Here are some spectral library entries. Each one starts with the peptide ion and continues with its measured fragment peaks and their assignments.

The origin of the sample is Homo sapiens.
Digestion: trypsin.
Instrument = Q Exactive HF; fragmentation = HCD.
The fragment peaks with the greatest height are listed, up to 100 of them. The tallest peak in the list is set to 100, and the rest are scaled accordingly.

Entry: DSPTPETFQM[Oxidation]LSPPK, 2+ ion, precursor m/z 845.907
102.06 8 imm. E
110.07 15
115.09 8
120.08 9 imm. F
129.10 17 y1-18
130.09 7 y1-17
131.12 12
136.08 18
143.08 5
147.11 19 y1
155.08 5
171.11 39
173.13 7
175.07 7 a2
175.12 17
181.10 9
187.15 5
190.05 5
199.11 67
201.12 7
203.07 5 b2
215.14 5
225.10 8
225.13 7
226.12 5
227.10 17
241.08 7
242.15 24
243.14 6
244.17 20 y2
258.11 7
258.16 5
259.09 10
265.12 5
282.11 21 b3-18
288.20 16
300.12 8 b3
310.14 5
322.15 13
328.15 9 int TPE
336.15 5
341.22 100 y3
355.16 8
356.15 8
371.19 5
372.17 6
373.18 5
383.16 9 b4-18
388.14 5
401.16 14 b4
428.25 19 y4
459.26 5
471.30 7
501.22 7
536.26 6 int FQM[Oxidation]L
572.31 6
603.28 6 int PETFQ
613.83 15 y11-64^2+
629.28 8
630.40 5
636.82 12 y11-18^2+
645.83 85 y11^2+
664.32 8
673.37 11
688.37 8 y6
696.35 9 y12^2+
701.36 12
732.45 8
735.87 5 y13-18^2+
736.37 6 y13-17^2+
744.88 12 y13^2+
765.37 14
772.40 20
816.44 10 y7
828.43 10
836.40 26
863.41 6
870.45 5
885.49 15
886.47 7
899.49 7
932.43 7
949.48 17
950.45 22
963.50 11 y8
998.57 5
1000.56 10
1062.57 8
1064.56 23 y9
1065.54 12
1127.62 6
1191.61 8
1193.60 10 y10
1226.65 30 y11-64
1290.65 57 y11
1320.66 7
1385.70 8
1386.69 6
1392.70 5
1449.71 10
Certainty: confident, 99%

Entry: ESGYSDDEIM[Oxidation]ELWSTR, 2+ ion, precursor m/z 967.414
101.07 11
102.06 8 a1
110.07 15
120.08 15
129.10 13
130.09 11
136.08 67 imm. Y
147.11 12
159.09 38 imm. W
169.10 13
175.12 22 y1
181.06 9
183.11 12
193.10 13
201.12 15
244.17 19
256.09 10 b3-18
270.07 17
274.10 17 b3
276.17 14 y2
299.69 11
315.13 25
323.21 11
327.17 9
341.22 71
355.16 51
356.17 13
357.18 15
363.20 58 y3
373.15 16
376.22 9
383.16 85
391.16 21
398.24 37
409.17 14
414.20 15
444.19 18
452.18 23
468.26 8
470.19 59
470.26 8
485.28 19
506.19 8 b5-18
515.26 11
539.21 20
542.30 59
543.31 29
545.29 14
549.28 57 y4
596.23 19
641.37 20
662.37 21 y5
697.28 43
715.29 8
716.31 9
768.35 9
791.41 19 y6
796.34 28
797.36 26
804.43 22
874.44 22
919.46 29
938.44 29 y7
987.52 14 y8-64
1006.49 62
1007.49 76
1051.54 19 y8
1052.53 10
1070.55 19
1102.55 9
1119.57 58
1120.58 100
1122.55 9
1131.53 11
1136.56 13
1137.55 9
1163.54 11 y9-17
1180.56 13 y9
1207.60 9
1208.58 8
1214.63 11
1218.62 12
1219.64 35
1220.62 14
1278.62 15
1295.58 10 y10
1320.68 14
1346.63 8 y11-64
1359.69 9
1376.68 9
1377.71 20
1391.71 10
1410.62 14 y11
1433.66 17 y12-64
1464.77 16
1465.74 9
1497.67 24 y12
1533.78 9
1551.79 22
1552.75 8
Certainty: confident, 99%

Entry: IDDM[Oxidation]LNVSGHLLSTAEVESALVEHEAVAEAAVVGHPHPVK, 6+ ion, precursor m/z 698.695
102.06 92 imm. E
110.07 35 imm. H
120.08 50
129.10 25 y1-18
130.07 23
130.09 14 y1-17
136.08 34
143.12 23 int AV-28
147.11 38 y1
157.13 15
159.09 14
159.11 24 int VS-28
169.13 11 int PV-28
171.08 11
171.11 15 int AV
173.09 20 int TA
175.12 12
183.11 19
185.17 15
187.11 11 int VS
197.13 14 int PV
199.18 16
201.09 43 int AE
201.12 46 a2
229.12 44 b2
233.13 20 int M[Oxidation]L-28
233.17 11
242.12 12
261.13 58 int M[Oxidation]L
272.13 12 int AEA
343.24 56 y3
344.15 12 b3
374.21 61
378.10 15 int DDM[Oxidation]
435.75 18 y8^2+
480.29 13 y4
485.29 11 y9^2+
491.18 21 b4
508.29 13
512.29 11 y10-17^2+
520.81 12 y10^2+
549.75 14 b10^2+
556.32 16 y11^2+
560.79 11
568.78 14
577.35 57 y5
583.31 17 y17^3+
592.29 15
604.29 15
606.29 22 b11^2+
626.33 13 y18^3+
633.31 16
640.32 11
648.84 16
656.37 14 y13^2+
659.35 25 y19^3+
662.83 23 b12^2+
668.82 11
679.34 10
697.05 24 y20^3+
704.32 11
714.41 14 y6
718.32 14 b6
720.73 18 y21^3+
721.41 18
726.85 11
738.86 26
741.42 11 y15^2+
747.87 17 b14-18^2+
749.74 57 y22^3+
771.43 71 y7
783.38 21 b15-18^2+
783.89 13 b15-17^2+
786.75 25
792.39 14 b15^2+
792.75 45 y23^3+
800.36 11 b7-17
805.93 10 y16^2+
817.38 16 b7
825.77 12 y24^3+
837.42 12
856.92 30 b16^2+
870.50 60 y8
874.47 31 y17^2+
896.45 14
918.49 14
936.49 14
938.99 22 y18^2+
953.49 12
969.57 30 y9
988.53 23 y19^2+
1007.52 11
1023.57 100 y10-17
1040.60 19 y10
1049.52 11
1065.53 12
1111.65 13 y11
1136.62 14
1278.63 11
1324.67 16 b12
Certainty: confident, 99%